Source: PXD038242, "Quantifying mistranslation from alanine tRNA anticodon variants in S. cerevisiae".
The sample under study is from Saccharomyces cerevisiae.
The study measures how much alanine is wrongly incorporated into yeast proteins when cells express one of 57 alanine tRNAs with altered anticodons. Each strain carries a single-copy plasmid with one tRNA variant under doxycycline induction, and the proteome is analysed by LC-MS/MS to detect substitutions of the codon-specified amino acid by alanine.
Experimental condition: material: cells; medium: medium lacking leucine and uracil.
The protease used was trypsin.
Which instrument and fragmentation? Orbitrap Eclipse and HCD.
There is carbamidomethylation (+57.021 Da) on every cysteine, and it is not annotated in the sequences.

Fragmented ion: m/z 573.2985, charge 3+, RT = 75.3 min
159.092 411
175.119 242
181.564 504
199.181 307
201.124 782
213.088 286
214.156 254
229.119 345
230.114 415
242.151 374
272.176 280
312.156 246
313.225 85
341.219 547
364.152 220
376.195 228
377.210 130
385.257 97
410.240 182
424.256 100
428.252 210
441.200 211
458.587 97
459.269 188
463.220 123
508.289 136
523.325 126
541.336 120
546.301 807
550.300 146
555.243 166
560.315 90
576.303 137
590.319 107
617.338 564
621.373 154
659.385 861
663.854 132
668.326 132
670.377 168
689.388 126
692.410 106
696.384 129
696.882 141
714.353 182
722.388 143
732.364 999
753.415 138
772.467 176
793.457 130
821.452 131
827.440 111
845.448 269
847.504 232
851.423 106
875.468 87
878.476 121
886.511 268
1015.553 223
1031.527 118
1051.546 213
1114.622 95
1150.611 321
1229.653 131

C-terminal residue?
Arginine, R.

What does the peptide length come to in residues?
The peptide is 14 residues long.

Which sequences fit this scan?
DLYPDVENIIK[Acetyl]NSR, 0.99

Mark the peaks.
{"175.12": "y1", "376.20": "y3", "546.30": "y4", "659.39": "y5", "772.47": "y6", "886.51": "y7", "1015.55": "y8", "1114.62": "y9", "1229.65": "y10", "663.85": "y11 2+", "229.12": "b2", "201.12": "a2", "312.16": "internal PDV", "341.22": "internal NII", "441.20": "internal PDVE", "555.24": "internal PDVEN", "668.33": "internal PDVENI"}

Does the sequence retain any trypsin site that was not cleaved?
Zero.

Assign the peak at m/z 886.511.
The m/z 886.511 peak is y7, meaning the last 7 residues (NIIKNSR), charge 1+.

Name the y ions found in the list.
y1, y3, y4, y5, y6, y7, y8, y9, y10 and y11.